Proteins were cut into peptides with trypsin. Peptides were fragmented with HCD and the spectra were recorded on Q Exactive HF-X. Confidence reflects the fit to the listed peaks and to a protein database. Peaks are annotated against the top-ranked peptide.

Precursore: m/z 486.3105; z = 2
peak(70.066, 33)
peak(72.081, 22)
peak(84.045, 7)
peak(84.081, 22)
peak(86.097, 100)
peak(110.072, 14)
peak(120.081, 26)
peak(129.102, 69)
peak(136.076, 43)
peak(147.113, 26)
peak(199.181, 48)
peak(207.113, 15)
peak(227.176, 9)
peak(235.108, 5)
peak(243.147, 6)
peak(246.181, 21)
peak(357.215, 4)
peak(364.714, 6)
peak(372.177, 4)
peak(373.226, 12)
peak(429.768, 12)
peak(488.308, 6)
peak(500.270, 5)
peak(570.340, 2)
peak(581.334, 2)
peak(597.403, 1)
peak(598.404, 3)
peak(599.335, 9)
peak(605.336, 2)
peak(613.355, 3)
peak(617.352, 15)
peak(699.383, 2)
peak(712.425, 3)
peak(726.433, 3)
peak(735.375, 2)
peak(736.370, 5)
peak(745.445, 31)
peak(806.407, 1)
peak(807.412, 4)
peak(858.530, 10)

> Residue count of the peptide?
It contains 8 residues.

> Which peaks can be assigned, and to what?
72.081: V immonium, 84.045: E-H2O immonium, 84.081: K-NH3 immonium, 86.097: L/I immonium, 129.102: y1-H2O, 147.113: y1, 199.181: a2, 227.176: b2, 246.181: y2, 357.215: y3-H2O, 364.714: y6-NH3++, 372.177: internal-EIE, 373.226: y6++, 429.768: y7++, 488.308: y4, 500.270: internal-KEIE, 597.403: b5, 599.335: y5-H2O, 617.352: y5, 726.433: b6, 745.445: y6, 858.530: y7

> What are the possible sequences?
ILKEIEVK
Estimated probability: 0.99

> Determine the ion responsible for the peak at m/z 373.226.
At m/z 373.226: y6++, corresponding to the last 6 residues (KEIEVK), charge 2+.